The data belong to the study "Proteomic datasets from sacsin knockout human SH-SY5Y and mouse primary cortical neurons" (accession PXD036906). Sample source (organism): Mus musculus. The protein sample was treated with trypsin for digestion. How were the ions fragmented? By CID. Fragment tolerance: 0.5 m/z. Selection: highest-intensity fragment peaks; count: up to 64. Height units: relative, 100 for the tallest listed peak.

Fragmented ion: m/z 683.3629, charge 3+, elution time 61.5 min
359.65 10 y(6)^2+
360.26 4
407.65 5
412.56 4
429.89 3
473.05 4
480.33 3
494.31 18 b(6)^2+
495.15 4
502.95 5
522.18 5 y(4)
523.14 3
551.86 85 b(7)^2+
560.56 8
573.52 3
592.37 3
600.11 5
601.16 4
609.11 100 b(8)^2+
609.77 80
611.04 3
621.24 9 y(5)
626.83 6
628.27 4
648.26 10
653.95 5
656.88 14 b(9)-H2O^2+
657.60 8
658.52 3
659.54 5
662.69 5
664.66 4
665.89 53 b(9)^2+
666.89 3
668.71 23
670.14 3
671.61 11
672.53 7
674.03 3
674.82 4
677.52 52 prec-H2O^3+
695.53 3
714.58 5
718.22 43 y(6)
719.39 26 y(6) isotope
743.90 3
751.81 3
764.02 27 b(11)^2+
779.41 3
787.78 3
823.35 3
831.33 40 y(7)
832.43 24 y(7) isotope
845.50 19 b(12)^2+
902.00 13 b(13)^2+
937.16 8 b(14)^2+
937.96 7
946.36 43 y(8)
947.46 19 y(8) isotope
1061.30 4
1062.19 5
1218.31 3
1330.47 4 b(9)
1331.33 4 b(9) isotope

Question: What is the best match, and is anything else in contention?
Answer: [+229.1629]-RAWNTEDDLPVYLAR
ID confidence: almost certain
Alternative assignments: none

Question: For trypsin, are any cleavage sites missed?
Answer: Yes, 1; the enzyme did not cut after R1.

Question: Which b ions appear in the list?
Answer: b6, b7, b8, b9, b11, b12, b13 and b14.